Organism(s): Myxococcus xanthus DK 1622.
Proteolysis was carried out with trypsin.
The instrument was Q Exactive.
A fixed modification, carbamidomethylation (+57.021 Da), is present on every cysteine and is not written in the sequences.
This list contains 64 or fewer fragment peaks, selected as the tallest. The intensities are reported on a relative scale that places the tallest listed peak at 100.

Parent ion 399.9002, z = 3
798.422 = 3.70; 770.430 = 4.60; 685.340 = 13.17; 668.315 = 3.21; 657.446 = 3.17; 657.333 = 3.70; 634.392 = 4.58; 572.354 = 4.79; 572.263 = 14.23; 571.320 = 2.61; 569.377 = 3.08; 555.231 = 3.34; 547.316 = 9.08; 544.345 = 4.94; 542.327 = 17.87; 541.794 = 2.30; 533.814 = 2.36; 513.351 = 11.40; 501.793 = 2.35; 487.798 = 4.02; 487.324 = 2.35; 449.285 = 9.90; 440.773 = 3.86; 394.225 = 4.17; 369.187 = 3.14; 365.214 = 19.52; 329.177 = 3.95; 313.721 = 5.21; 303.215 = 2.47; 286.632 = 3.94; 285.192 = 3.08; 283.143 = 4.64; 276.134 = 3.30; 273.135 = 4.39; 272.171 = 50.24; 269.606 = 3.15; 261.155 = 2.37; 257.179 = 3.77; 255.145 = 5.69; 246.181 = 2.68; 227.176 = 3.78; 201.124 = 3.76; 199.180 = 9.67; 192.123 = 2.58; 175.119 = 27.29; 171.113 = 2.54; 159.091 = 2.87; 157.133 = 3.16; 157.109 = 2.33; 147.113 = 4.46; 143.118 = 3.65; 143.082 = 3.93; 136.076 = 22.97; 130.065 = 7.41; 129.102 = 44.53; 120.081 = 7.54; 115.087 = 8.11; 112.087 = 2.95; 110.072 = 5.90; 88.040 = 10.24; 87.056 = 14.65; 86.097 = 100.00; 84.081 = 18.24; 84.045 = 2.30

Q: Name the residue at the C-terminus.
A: That is arginine (R).

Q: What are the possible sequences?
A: NWRDLIKPR (0.99)

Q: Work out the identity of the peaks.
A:
84.081	immonium K-NH3
86.097	immonium L/I
87.056	a(1)
88.040	immonium D
112.087	immonium R-NH3
157.109	y(1)-H2O
159.091	immonium W
175.119	y(1)
192.123	y(3)-NH3++
199.180	internal LI-CO
227.176	internal LI
255.145	y(2)-NH3
257.179	y(4)++
272.171	y(2)
273.135	a(2)
286.632	b(4)++
313.721	y(5)++
394.225	precursor-NH3+++
440.773	y(7)-NH3++
449.285	y(7)++
513.351	y(4)
533.814	y(8)-NH3++
542.327	y(8)++
555.231	b(4)-NH3
572.263	b(4)
668.315	b(5)-NH3
685.340	b(5)
770.430	a(6)
798.422	b(6)

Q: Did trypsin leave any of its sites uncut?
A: 1, located after R3.

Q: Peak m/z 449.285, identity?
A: The ion observed at m/z 449.285 is y(7)++. It represents the last 7 residues (RDLIKPR), charge 2+.